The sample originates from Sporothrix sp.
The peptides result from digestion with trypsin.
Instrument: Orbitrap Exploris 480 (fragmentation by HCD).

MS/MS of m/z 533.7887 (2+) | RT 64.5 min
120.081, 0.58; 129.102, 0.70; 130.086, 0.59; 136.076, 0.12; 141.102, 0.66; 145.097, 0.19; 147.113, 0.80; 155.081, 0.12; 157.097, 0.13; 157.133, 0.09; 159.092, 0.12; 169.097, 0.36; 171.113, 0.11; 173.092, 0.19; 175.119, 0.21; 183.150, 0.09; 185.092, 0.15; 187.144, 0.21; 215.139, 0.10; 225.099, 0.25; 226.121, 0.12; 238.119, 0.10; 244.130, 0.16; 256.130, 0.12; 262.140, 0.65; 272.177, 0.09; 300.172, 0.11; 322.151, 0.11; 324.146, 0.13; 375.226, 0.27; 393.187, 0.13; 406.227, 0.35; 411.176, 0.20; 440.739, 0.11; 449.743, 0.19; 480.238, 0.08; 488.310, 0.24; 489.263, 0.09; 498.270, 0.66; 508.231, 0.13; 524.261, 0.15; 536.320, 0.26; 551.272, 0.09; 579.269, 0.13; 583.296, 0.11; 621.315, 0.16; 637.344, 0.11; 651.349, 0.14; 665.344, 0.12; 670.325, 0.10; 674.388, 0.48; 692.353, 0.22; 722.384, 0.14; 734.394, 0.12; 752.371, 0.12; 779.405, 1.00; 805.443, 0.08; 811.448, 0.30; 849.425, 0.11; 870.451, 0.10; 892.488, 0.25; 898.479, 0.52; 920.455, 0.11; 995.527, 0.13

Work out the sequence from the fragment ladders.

In neutral form, the 2+ precursor at m/z 533.7887 has a mass of 1065.563 Da.

y fragments, read from the C-terminus, starting with one water and one proton (19.018):
y1 147.113: +128.095 = K
y2 262.140: +115.027 = D
y3 375.226: +113.086 = L/I
y4 488.310: +113.084 = L/I
y5 674.388: +186.078 = W
y6 811.448: +137.060 = H
y7 898.479: +87.031 = S
y8 995.527: +97.048 = P
Beyond the last y ion, up to the whole peptide (MH+): 71.04 = A

b ladder, starting at 1.007 for a proton, read from the N-terminus:
b2 169.097: +168.090 = perhaps A + P (order unknown)
b3 256.130: +87.033 = S
b4 393.187: +137.057 = H
b5 579.269: +186.082 = W
b6 692.353: +113.084 = L/I
b7 805.443: +113.090 = L/I
b8 920.455: +115.012 = D
Last b ion to whole peptide (MH+, less water): 128.10 = K

Match = APSHWLLDK, mass (calc.) = 1065.561 Da. The steps do not tell L from I, so the letters chosen there are not shown by the ladders.

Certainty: 0.99
Assigned peaks: {"147.113": "y(1) +K", "262.140": "y(2) +D", "375.226": "y(3) +L", "488.310": "y(4) +L", "674.388": "y(5) +W", "811.448": "y(6) +H", "406.227": "y(6)^2+", "898.479": "y(7) +S", "449.743": "y(7)^2+", "995.527": "y(8) +P", "498.270": "y(8)^2+", "169.097": "b(2) +AP", "256.130": "b(3) +S", "393.187": "b(4) +H", "579.269": "b(5) +W", "692.353": "b(6) +L", "805.443": "b(7) +L", "920.455": "b(8) +D", "129.102": "y(1)-H2O", "130.086": "y(1)-NH3", "244.130": "y(2)-H2O", "440.739": "y(7)-H2O^2+", "489.263": "y(8)-H2O^2+", "238.119": "b(3)-H2O", "141.102": "a(2)", "551.272": "a(5)", "157.097": "internal PS-CO", "185.092": "internal PS", "225.099": "internal SH", "272.177": "internal WL-CO", "300.172": "internal WL", "322.151": "internal PSH", "324.146": "internal HW", "411.176": "internal SHW", "508.231": "internal PSHW", "524.261": "internal SHWL", "621.315": "internal PSHWL", "734.394": "internal PSHWLL", "159.092": "W immonium"}